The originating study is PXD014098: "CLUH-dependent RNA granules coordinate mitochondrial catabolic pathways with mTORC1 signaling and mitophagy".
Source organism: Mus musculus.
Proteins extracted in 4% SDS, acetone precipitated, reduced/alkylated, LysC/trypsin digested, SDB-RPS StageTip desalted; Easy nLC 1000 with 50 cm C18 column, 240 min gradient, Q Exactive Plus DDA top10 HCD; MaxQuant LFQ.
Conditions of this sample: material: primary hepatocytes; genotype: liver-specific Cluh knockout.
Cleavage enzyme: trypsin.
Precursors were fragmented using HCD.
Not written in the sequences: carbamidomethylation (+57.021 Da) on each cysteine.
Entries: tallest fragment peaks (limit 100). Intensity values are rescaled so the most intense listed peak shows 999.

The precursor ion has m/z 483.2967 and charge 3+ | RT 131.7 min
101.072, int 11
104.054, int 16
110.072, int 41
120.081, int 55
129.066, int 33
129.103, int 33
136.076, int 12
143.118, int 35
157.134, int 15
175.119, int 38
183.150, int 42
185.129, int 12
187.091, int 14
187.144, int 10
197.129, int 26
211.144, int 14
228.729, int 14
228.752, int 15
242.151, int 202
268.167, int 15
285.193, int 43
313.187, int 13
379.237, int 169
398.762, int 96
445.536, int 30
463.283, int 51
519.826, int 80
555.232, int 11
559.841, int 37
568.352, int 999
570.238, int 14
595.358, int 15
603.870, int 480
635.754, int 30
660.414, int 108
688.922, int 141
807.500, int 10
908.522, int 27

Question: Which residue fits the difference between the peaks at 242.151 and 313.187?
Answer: A difference of 71.036 is observed; it matches alanine (A), residue mass 71.037.

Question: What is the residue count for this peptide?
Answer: 14 residues in total.

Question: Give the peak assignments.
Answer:
175.119 → y1 +R
398.762 → y7^2
463.283 → y8^2 +E
519.826 → y9^2 +L
568.352 → y10^2 +P
603.870 → y11^2 +A
660.414 → y12^2 +L
688.922 → y13^2 +G
129.066 → b2 +AG
242.151 → b3 +L
313.187 → b4 +A
559.841 → y10-NH3^2
595.358 → y11-NH3^2
101.072 → a2
285.193 → a4
157.134 → LA-CO internal
183.150 → PL-CO internal
185.129 → LA internal
211.144 → PL internal
268.167 → LGP internal

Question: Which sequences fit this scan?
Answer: AGLAPLEVRVLGPR
Confidence in the match: 99%

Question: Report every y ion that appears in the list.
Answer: y1, y7, y8, y9, y10, y11, y12 and y13.

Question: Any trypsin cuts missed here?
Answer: n = 1; after R9.

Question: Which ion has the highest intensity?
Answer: The ion y10^2 gives the peak at m/z 568.352; it corresponds to the last 10 residues (PLEVRVLGPR), charge 2+.

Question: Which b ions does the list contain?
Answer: b2, b3 and b4.